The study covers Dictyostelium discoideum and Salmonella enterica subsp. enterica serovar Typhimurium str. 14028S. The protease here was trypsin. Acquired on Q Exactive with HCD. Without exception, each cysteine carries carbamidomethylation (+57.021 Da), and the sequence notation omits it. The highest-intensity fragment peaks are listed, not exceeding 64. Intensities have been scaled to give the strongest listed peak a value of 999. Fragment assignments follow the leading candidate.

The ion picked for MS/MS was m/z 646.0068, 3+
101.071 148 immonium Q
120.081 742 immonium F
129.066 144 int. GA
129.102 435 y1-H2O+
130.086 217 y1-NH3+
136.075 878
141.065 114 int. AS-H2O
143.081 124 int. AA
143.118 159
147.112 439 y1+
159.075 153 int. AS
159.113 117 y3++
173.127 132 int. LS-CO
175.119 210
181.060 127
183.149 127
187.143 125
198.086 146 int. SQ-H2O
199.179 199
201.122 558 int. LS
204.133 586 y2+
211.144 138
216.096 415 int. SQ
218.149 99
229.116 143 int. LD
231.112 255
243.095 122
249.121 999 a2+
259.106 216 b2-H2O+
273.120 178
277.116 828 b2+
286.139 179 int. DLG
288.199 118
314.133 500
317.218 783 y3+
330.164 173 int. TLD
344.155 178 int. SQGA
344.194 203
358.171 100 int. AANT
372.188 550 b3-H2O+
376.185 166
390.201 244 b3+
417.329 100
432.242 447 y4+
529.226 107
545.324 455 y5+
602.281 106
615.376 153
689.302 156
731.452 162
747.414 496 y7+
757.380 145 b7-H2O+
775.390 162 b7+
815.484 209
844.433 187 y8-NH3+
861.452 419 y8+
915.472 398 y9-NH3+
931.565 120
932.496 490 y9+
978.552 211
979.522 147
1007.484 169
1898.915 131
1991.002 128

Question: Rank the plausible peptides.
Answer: {"EFILSQGASAANTTLDLGK": "high, 99%"}

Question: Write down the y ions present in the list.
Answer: y1, y2, y3, y4, y5, y7, y8 and y9.

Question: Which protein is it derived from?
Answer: Probable glutamate--tRNA ligase, cytoplasmic (gluS, Q54KB8, Dictyostelium discoideum), residues 501 to 519.

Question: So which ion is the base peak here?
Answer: m/z 249.121, ion a2+, the first 2 residues (EF), charge 1+, minus CO.